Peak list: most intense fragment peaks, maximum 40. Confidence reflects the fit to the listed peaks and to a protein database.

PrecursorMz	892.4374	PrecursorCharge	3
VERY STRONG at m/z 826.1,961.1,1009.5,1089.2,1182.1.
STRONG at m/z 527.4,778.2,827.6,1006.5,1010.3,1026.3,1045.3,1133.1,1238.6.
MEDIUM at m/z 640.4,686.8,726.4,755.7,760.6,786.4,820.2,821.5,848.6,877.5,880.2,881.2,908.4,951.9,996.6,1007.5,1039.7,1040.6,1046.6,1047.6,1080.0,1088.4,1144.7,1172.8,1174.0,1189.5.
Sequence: SLLGESAPALHLNKGT(+79.97)PSQS(+79.97)PVVGR
Match probability: 80%
Alternatives: SLLGESAPALHLNKGT(+79.97)PS(+79.97)QSPVVGR (15%)
Precursor neutral mass: 2674.290 Da
Explained peaks, assuming the first:
m/z 527.4: y5
m/z 640.4: b7-H2O
m/z 686.8: y12++
m/z 726.4: y20+++
m/z 786.4: b16-H3PO4++
m/z 826.1: y23+++
m/z 908.4: y9-H3PO4
m/z 961.1: y17++
m/z 1006.5: y9
m/z 1007.5: y9 isotope
m/z 1009.5: y18++
m/z 1026.3: b20-H3PO4++
m/z 1039.7: y20-H3PO4++
m/z 1045.3: y19++
m/z 1088.4: y20++
m/z 1174.0: b23-H3PO4++
m/z 1189.5: b12 or y23-H3PO4++

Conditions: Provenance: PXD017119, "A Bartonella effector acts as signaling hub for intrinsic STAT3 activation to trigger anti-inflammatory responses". The sample was taken from Mus musculus. Sample details: strain: JAWS II; extract: TiO2 phosphopeptide enrichment. Mass spectrometer: LTQ Orbitrap Elite. The fragment scans are low resolution (about ±0.5 m/z).